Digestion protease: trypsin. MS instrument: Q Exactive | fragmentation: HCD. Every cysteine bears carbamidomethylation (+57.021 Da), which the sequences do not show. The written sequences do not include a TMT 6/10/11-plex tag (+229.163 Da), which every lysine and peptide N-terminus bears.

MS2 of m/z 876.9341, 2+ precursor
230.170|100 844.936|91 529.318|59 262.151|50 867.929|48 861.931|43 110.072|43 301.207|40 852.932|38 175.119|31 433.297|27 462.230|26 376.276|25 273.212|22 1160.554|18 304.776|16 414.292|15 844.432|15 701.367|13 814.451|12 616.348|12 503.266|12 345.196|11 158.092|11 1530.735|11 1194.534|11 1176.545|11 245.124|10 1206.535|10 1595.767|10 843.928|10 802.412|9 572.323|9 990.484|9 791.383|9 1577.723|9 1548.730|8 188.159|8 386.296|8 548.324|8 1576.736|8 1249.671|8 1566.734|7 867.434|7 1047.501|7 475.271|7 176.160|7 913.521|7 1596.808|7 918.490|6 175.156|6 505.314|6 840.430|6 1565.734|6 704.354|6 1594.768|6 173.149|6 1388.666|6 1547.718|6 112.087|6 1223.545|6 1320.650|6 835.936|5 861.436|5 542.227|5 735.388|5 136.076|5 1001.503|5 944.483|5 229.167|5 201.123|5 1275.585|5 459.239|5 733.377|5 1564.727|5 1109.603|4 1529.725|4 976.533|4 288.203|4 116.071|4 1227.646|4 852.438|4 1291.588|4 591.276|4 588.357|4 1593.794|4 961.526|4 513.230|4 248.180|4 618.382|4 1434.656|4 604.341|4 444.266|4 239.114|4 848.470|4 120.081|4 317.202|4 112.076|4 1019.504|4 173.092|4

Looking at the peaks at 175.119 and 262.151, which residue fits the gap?
Peak-to-peak difference 87.032; matches serine (S), residue mass 87.032.

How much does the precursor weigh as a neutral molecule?
1751.854 Da, calculated as (m/z − 1.00728) × 2.

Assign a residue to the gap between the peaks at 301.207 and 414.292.
Peak-to-peak difference 113.085; matches leucine or isoleucine (L/I), residue mass 113.084.

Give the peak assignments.
y1 +R (175.119); y2 +S (262.151); y4 +AE (462.230); y5 +E (591.276); y6 +L (704.354); y7 +S (791.383); y9 +QA (990.484); b1 +A (301.207); b2 +L (414.292); b3 +D (529.318); b4 +S (616.348); y1-NH3 (158.092); y2-NH3 (245.124); y11-CH4SO (1160.554); y11-H2O (1206.535); y12-CH4SO (1275.585); y13-CH4SO (1388.666); y13-H2O (1434.656); b10-CH4SO (1227.646); a1 (273.212); a2 (386.296); a4 (588.357); p-CH4SO++ (844.936); p-H2O++ (867.929); immonium R-NH3 (112.087); cleaved tag (230.170)

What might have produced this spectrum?
ALDSM[+15.9949]QASLEAESR (confidence 0.99)

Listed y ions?
y1, y2, y4, y5, y6, y7 and y9.